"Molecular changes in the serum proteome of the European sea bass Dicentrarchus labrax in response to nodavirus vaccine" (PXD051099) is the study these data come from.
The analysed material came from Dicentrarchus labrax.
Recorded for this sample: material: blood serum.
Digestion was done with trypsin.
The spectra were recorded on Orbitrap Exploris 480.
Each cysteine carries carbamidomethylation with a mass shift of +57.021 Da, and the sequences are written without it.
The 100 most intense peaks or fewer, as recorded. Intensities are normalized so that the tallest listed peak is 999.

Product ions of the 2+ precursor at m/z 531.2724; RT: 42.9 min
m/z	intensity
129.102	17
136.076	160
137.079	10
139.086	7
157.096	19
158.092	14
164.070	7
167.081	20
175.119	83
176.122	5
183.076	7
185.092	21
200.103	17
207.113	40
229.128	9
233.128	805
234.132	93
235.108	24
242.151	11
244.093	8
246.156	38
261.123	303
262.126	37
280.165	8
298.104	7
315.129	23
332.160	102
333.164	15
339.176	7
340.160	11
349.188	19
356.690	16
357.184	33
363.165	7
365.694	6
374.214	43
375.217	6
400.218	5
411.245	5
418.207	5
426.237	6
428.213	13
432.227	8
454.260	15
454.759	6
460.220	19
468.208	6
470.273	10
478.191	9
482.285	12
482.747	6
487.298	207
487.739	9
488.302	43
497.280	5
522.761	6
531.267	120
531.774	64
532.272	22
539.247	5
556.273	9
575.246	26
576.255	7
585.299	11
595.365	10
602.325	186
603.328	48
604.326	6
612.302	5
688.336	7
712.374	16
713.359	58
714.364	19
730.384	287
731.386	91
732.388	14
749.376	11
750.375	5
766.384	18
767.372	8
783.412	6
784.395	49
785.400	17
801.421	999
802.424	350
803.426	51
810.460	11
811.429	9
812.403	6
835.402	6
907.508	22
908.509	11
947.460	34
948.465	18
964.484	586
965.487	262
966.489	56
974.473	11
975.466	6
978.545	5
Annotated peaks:
y1 +R	175.119
y2 +A	246.156
y3 +Q	374.214
y4 +L	487.298
y5 +D	602.325
y6 +Q	730.384
y6^2+	365.694
y7 +A	801.421
y8 +Y	964.484
y8^2+	482.747
b2 +PY	261.123
b3 +A	332.160
b4 +Q	460.220
b5 +D	575.246
b6 +L	688.336
y1-NH3	158.092
y2-NH3	229.128
y3-NH3	357.184
y4-NH3	470.273
y5-NH3	585.299
y6-H2O	712.374
y6-NH3	713.359
y6-H2O^2+	356.690
y7-H2O	783.412
y7-NH3	784.395
y8-NH3	947.460
a2	233.128
a4	432.227
p-NH3^2+	522.761
internal-AQ	200.103
internal-YA-CO	207.113
internal-YA	235.108
internal-LQ	242.151
internal-QD	244.093
internal-AQD	315.129
internal-YAQ	363.165
internal-AQDL	428.213
internal-YAQD	478.191
imm(Y)	136.076
imm(Y) 13C	137.079
y1 13C	176.122
a2 13C	234.132
b2 13C	262.126
b3 13C	333.164
y3 13C	375.217
y4 13C	488.302
y5 13C	603.328
y5 13C2	604.326
y6-NH3 13C	714.364
y6 13C	731.386
y6 13C2	732.388
y7-NH3 13C	785.400
y7 13C	802.424
y7 13C2	803.426
y8-NH3 13C	948.465
y8 13C	965.487
y8 13C2	966.489
Interpretation: PYAQDLQAR
Est. probability: 0.99
Close rivals: n/a
Formula: C46H72N14O15
Monoisotopic mass: 1060.5302 Da
Precursor error: +0.1 ppm
Bond coverage: 8 of 8
Protein match: Apolipoprotein A-IV (A0A8C4DD04)
Residues: 266-274
Stretches of unproven order: none